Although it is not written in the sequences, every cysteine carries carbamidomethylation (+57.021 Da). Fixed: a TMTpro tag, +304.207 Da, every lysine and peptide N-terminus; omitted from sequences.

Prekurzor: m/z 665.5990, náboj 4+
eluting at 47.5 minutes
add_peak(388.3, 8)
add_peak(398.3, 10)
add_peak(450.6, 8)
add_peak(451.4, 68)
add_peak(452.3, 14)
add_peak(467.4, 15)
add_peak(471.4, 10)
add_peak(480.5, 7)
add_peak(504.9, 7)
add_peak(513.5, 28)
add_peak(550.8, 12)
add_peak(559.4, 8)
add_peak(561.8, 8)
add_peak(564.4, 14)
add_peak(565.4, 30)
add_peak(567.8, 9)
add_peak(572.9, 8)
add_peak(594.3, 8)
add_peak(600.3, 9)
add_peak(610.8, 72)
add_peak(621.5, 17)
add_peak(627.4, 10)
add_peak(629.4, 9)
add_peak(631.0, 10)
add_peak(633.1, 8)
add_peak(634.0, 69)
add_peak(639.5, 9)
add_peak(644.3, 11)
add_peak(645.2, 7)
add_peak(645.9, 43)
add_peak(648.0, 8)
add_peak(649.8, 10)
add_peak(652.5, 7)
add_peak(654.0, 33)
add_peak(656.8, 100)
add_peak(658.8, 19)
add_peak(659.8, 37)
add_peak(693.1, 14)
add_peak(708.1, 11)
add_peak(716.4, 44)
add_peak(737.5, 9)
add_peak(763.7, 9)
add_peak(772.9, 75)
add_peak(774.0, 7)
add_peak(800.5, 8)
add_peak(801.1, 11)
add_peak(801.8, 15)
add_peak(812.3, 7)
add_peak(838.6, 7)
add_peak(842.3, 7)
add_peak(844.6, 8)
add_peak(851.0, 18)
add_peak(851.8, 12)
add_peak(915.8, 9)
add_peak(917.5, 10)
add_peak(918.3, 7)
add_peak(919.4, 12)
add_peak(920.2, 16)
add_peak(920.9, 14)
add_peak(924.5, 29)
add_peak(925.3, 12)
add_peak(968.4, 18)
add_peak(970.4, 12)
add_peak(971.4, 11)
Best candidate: LSTSGNRPPANAETFSCNK
Chance of being right: 99%
Modified residues: only the fixed ones; Theoretical neutral mass: 2658.3681 Da; Error: -0.5 ppm; Intensity explained: 17%; Bonds covered: 7 of 18; Source protein: Structural maintenance of chromosomes flexible hinge domain-containing protein 1 (SMCHD1, A6NHR9); Measured neutral mass: 2658.367 Da
Explained peaks:
ion	m/z
y1	451.4
y1 M+1	452.3
y5(2+)	480.5
b8(2+)	559.4
y2	565.4
y8(2+)	631.0
b13(2+)	800.5
y4	812.3
b14(2+)	851.0
b15(2+)	924.5

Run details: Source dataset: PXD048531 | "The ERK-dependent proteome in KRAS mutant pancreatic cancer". The sample under study is from Homo sapiens. The study maps ERK-dependent protein and phosphosite changes in KRAS mutant pancreatic cancer cell lines treated with the selective ERK1/2 inhibitor SCH772984 or DMSO for 1 and 24 h. Each cell line forms one TMTpro 16-plex set (quadruplicates per condition and time), fractionated by high-pH reversed phase and analysed for global proteome and Fe-NTA/TiO2-enriched phosphoproteome. The sample: material: cultured cells; health: pancreatic ductal adenocarcinoma (KRAS mutant); extract: total peptides (global proteome); multiplexed conditions: SCH772984 1 uM vs vehicle (DMSO), 1 h and 24 h; fraction: 8. Enzymatic digestion was performed using trypsin. The instrument was Orbitrap Fusion Lumos, and the fragmentation method was CID. Fragment tolerance: 0.5 m/z.